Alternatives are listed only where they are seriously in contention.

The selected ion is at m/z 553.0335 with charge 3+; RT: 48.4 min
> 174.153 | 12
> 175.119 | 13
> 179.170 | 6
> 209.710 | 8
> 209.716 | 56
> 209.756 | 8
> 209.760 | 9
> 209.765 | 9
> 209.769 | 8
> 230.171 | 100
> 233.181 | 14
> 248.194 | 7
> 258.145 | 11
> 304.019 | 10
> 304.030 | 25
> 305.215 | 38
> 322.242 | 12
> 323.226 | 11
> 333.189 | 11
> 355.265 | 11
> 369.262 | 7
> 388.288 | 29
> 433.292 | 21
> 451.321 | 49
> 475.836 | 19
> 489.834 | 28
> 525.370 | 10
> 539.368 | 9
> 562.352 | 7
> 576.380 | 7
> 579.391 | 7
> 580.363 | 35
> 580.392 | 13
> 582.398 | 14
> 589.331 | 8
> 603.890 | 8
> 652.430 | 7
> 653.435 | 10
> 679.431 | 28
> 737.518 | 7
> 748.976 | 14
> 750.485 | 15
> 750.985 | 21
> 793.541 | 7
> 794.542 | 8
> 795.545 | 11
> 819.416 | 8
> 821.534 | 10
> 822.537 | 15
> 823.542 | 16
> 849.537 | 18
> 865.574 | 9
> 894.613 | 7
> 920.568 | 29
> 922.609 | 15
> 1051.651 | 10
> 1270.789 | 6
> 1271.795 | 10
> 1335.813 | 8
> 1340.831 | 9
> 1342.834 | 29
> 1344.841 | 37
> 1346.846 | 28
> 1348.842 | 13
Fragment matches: y1 451.321, y2 580.363, y3 679.431, y5 849.537, y6 920.568, b1 737.518, b1++ 369.262, b3 865.574, b3++ 433.292, b4++ 489.834, b5++ 539.368, b6++ 603.890, y2-H2O 562.352, intact tag 305.215
First choice: (+304.21)-K(+304.21)AGLVEK(+304.21) (0.99)
Elemental formula: C57[13C]21H136N12[15N]6O19 | Calculated mass: 1656.0756 Da | Precursor mass error: +1.9 ppm | Backbone bonds with an ion: 6 of 6 | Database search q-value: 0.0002 | Protein match: Arginase-1 (Arg1, P07824) | Species: Rattus norvegicus | Observed mass: 1656.079 Da | Residues whose order the peaks leave open: none

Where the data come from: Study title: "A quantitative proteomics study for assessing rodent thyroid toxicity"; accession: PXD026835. The material is from Rattus norvegicus. Recorded for this sample: strain: Wistar (RjHan:WI), male; material: liver; fraction: 1. Peptides were produced with trypsin as the protease. Instrument: Q Exactive HF (fragmentation by HCD).